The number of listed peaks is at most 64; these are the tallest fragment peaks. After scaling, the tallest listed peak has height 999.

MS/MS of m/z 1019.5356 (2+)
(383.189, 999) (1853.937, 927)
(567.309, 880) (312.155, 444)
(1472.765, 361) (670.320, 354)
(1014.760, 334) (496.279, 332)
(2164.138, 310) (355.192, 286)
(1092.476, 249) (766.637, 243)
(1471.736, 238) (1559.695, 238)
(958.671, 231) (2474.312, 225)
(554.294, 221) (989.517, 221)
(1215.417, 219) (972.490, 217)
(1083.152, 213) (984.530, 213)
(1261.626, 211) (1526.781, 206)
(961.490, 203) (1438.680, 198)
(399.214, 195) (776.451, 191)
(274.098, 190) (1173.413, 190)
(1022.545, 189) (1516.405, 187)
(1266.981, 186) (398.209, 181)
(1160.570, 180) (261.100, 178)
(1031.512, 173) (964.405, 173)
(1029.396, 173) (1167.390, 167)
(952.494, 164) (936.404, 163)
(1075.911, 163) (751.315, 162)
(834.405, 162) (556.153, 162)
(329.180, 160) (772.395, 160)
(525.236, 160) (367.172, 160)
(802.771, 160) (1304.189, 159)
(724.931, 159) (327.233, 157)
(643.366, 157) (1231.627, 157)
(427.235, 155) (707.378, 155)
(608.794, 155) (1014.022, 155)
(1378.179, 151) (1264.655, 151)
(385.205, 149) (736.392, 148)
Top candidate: ALPDVAPITEVVYSGFGFR
Estimated probability: 0.85
Not ruled out: another sequence or form (0.15)
Modified residues: none
Monoisotopic mass: 2037.0571 Da
Explained intensity: 34%
Termini: one end was not made by the enzyme
Peak assignments: int PDVA at 383.19, y17 at 1853.94, b6 at 567.31, int PDV at 312.16, y6 at 670.32, b5 at 496.28, y13 at 1471.74, b10-H2O at 989.52, y11 at 1261.63, y10 at 1160.57, y9 at 1031.51, y13²⁺ at 736.39

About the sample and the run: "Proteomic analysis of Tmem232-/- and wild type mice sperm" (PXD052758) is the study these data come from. Organism(s): Mus musculus. Protease used: trypsin. The mass spectrometer used for acquisition was timsTOF Pro. The software merged each recognised isotope cluster into one peak at charge 1.